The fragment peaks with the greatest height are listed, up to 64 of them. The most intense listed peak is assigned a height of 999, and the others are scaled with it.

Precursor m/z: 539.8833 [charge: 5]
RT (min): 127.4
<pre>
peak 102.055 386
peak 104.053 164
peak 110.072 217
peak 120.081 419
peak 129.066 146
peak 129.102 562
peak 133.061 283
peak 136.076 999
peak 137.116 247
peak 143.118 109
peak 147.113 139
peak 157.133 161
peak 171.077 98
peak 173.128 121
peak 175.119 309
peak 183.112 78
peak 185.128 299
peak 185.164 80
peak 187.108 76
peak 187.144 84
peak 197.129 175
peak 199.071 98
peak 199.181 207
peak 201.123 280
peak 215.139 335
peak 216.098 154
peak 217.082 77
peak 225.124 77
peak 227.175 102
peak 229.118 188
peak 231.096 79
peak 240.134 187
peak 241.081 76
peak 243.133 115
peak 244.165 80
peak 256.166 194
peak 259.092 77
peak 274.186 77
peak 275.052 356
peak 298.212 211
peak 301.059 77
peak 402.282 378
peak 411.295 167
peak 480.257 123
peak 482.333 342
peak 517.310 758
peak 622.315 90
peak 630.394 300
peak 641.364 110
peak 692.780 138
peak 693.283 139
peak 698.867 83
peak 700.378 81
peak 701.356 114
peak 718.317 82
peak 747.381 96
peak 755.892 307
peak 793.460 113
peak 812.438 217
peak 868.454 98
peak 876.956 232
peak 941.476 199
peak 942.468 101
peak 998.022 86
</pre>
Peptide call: TNEKVELQ[Deamidated]ELNDRFANYIDKVR (confident)
Theoretical neutral mass: 2694.3613 Da
From protein: Vimentin (VIM, P08670)
Measured neutral mass: 2694.380 Da
Assignments:
- y1, 175.119
- y2, 274.186
- y3, 402.282
- y4, 517.310
- y5, 630.394
- y6, 793.460
- y10++, 641.364
- y11++, 698.867
- y12++, 755.892
- y13++, 812.438
- y14++, 876.956
- y15++, 941.476
- y16++, 998.022
- b2, 216.098
- y12-NH3++, 747.381
- b2-NH3, 199.071
- internal VE-CO, 201.123
- internal EL-CO, 215.139
- internal EL-H2O, 225.124
- internal VE, 229.118
- internal Q[Deamidated]E-CO, 231.096
- internal Q[Deamidated]E-H2O, 241.081
- internal EL, 243.133
- internal Q[Deamidated]E, 259.092
- E immonium, 102.055
- F immonium, 120.081
- Y immonium, 136.076

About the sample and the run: Sample: Homo sapiens. Experimental condition: material: breast tumour tissue (FFPE) spiked with super-SILAC mix. Proteolysis: trypsin. The peptide ions were fragmented by HCD.